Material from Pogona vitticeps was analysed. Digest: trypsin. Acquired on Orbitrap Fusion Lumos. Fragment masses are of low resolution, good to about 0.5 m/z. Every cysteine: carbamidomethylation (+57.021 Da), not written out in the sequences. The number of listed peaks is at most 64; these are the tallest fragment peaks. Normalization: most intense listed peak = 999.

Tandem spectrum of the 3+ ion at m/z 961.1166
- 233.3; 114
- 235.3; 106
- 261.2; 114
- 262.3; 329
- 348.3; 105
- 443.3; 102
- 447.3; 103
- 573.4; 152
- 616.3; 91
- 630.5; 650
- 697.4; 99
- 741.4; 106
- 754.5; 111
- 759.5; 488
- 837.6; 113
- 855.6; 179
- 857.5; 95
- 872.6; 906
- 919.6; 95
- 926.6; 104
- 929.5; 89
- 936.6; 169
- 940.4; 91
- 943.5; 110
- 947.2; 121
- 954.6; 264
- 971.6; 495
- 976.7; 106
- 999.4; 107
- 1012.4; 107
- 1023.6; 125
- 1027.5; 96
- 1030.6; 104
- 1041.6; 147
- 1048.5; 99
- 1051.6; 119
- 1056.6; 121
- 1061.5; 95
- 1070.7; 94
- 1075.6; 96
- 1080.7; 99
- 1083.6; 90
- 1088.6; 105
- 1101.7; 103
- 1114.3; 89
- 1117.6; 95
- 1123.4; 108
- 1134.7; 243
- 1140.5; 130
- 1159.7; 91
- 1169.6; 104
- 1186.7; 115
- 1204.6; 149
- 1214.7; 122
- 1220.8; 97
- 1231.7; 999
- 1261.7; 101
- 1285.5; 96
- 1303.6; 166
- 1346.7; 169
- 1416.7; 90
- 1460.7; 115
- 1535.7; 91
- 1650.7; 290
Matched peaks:
| m/z | ion |
|---|---|
| 235.3 | b2 |
| 262.3 | y2 |
| 348.3 | b3 |
| 573.4 | y5 |
| 630.5 | y6 |
| 741.4 | y7-H2O |
| 754.5 | b6 |
| 759.5 | y7 |
| 837.6 | b7-H2O |
| 855.6 | b7 |
| 872.6 | y8 |
| 936.6 | b8-H2O |
| 947.2 | b16-H2O²⁺ |
| 954.6 | b8 |
| 971.6 | y9 |
| 1023.6 | b9-H2O |
| 1041.6 | b9 |
| 1117.6 | y10-NH3 or b19-H2O²⁺ |
| 1134.7 | y10 |
| 1204.6 | b10 |
| 1214.7 | y11-NH3 |
| 1231.7 | y11 |
| 1261.7 | b11 |
| 1346.7 | y12 |
| 1460.7 | y13 |
| 1535.7 | b13 |
| 1650.7 | b14 |
Putative IDs:
1. SFIYKDTVSYGCNDPYVLEGPVDSR (99%)
Chemical formula: C128H189N31O43S
Theoretical neutral mass: 2880.3276 Da
Precursor error: +0.1 ppm
Bonds covered: 18 of 24